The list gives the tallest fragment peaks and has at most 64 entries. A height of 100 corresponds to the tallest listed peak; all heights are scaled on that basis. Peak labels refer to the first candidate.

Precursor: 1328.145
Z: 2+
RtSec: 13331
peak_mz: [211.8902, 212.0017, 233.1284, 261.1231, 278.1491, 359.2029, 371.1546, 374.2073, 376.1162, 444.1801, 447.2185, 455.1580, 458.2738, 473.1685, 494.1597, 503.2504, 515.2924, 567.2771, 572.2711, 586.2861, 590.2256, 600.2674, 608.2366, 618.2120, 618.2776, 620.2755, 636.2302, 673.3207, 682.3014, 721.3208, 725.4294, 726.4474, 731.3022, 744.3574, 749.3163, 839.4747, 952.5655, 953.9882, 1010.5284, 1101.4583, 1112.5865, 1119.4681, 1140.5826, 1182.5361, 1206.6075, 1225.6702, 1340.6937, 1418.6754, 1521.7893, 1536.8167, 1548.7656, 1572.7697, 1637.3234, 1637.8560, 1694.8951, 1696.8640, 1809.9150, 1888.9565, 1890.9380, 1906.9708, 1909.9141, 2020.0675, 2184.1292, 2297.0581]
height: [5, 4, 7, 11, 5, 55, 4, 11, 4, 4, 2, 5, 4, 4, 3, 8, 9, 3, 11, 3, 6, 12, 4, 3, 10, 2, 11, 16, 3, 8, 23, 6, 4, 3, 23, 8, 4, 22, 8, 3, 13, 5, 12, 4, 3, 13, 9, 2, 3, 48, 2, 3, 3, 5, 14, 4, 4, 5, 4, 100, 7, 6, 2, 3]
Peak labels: [(359.2029, "y3"), (458.2738, "y4"), (515.2924, "y5"), (725.4294, "y7"), (839.4747, "y8"), (952.5655, "y9"), (1112.5865, "y10"), (1225.6702, "y11"), (1340.6937, "y12"), (1536.8167, "y14"), (1637.8560, "y15"), (1694.8951, "y16"), (1809.9150, "y17"), (1906.9708, "y18"), (953.9882, "y18++"), (2020.0675, "y19"), (1010.5284, "y19++"), (1140.5826, "y21++"), (376.1162, "b3"), (473.1685, "b4"), (636.2302, "b5"), (749.3163, "b6"), (1119.4681, "b10"), (2297.0581, "b21"), (1888.9565, "y18-H2O"), (455.1580, "b4-H2O"), (731.3022, "b6-H2O"), (1101.4583, "b10-H2O"), (608.2366, "a5"), (721.3208, "a6"), (233.1284, "internal PY-CO"), (261.1231, "internal PY"), (371.1546, "internal PDGT"), (374.2073, "internal PYL"), (567.2771, "internal PDGTPV"), (586.2861, "internal PYLPD")]
Best candidate: EDMPYLPDGTPVDIC[+57.0215]LNPLGVPSR
ID confidence: very high, 99%
Could also be: nothing close
Matched intensity: 77%; Backbone bonds with an ion: 17 of 23; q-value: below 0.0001; Neutral mass: 2654.275 Da; Residues the ladder does not order: E1-M3, P11-V12, P18-L19, P22-R24

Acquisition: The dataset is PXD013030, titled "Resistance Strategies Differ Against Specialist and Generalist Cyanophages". The sample: organism: Synechococcus; treatment: uninfected. Digestion of the proteins employed trypsin. Setup: Q Exactive, HCD.